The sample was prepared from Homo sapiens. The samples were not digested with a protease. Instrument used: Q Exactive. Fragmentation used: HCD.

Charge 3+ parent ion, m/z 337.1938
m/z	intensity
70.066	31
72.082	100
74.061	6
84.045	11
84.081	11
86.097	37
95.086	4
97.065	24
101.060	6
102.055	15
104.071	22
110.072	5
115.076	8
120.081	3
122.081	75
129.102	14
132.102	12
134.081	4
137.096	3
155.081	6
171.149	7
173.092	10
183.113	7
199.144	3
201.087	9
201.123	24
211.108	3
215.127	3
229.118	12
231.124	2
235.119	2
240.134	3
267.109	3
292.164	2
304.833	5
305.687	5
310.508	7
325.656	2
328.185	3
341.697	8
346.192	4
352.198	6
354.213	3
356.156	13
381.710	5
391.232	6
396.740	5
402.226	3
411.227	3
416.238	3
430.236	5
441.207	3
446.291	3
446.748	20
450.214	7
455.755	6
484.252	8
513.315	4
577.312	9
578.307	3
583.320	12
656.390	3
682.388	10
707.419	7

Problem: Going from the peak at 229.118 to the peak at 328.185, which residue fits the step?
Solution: They sit 99.067 apart, and that matches valine (V) (residue mass 99.068).

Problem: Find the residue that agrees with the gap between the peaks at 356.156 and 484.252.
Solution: The gap equals 128.096 and corresponds to lysine (K), which has a residue mass of 128.095.

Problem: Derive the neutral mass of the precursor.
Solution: Neutral mass: 1008.560 Da; formula: (m/z − 1.00728) × 3.

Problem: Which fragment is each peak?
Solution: 72.08 [immonium V]; 84.05 [immonium E-H2O]; 84.08 [immonium K-NH3]; 102.06 [immonium E]; 110.07 [immonium H]; 201.09 [y2-H2O]; 201.12 [a2]; 211.11 [b2-H2O]; 229.12 [b2]; 292.16 [y5^2]; 328.19 [b3]; 341.70 [y6^2]; 356.16 [y3]; 391.23 [y7^2]; 446.75 [y8-H2O^2]; 455.76 [y8^2]; 484.25 [y4]; 583.32 [y5]; 682.39 [y6]

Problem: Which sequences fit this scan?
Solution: VEVVVKHEA 99%

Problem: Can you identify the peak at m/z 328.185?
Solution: The ion b3 accounts for m/z 328.185: the first 3 residues (VEV), charge 1+.

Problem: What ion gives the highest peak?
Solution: Ion immonium V is the peak at m/z 72.082: the immonium ion of valine.

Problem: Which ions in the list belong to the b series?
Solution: b2 and b3.

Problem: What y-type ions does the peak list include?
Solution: y3, y4, y5, y6, y7 and y8.